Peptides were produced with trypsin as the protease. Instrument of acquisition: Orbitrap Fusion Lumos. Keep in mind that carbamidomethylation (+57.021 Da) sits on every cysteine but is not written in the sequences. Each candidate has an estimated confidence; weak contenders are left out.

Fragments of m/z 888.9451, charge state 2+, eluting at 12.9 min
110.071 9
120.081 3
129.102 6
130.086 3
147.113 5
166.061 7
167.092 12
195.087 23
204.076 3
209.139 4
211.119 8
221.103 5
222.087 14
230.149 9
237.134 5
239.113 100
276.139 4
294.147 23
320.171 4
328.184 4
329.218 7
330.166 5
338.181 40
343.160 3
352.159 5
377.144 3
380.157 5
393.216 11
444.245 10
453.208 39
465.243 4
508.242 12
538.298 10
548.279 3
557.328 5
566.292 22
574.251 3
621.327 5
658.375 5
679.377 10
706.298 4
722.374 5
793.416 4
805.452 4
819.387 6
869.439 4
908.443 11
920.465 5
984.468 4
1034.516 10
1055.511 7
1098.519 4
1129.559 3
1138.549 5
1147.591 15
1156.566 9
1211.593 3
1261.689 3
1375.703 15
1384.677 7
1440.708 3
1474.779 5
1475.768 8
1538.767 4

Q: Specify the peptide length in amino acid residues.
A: 15 residues long.

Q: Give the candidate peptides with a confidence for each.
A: THVDILNDFTLDVM(ox)K
Probability correct: 99%

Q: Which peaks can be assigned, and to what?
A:
- 110.071: H immonium
- 120.081: F immonium
- 129.102: y1-H2O
- 130.086: y1-NH3
- 147.113: y1
- 209.139: internal HV-CO
- 211.119: a2
- 221.103: b2-H2O
- 230.149: y2-CH4SO
- 237.134: internal HV
- 239.113: b2
- 276.139: y2-H2O
- 294.147: y2
- 320.171: b3-H2O
- 328.184: internal VDI
- 329.218: y3-CH4SO
- 330.166: internal TLD
- 338.181: b3
- 343.160: internal LND
- 352.159: internal HVD
- 377.144: internal NDF
- 393.216: y3
- 444.245: y4-CH4SO
- 453.208: b4
- 465.243: internal HVDI
- 508.242: y4
- 538.298: a5
- 548.279: b5-H2O
- 557.328: y5-CH4SO
- 566.292: b5
- 621.327: y5
- 658.375: y6-CH4SO
- 679.377: b6
- 722.374: y6
- 793.416: b7
- 869.439: y7
- 908.443: b8
- 920.465: y8-CH4SO
- 984.468: y8
- 1034.516: y9-CH4SO
- 1055.511: b9
- 1098.519: y9
- 1138.549: b10-H2O
- 1147.591: y10-CH4SO
- 1156.566: b10
- 1211.593: y10
- 1375.703: y12-CH4SO
- 1384.677: b12
- 1474.779: y13-CH4SO
- 1538.767: y13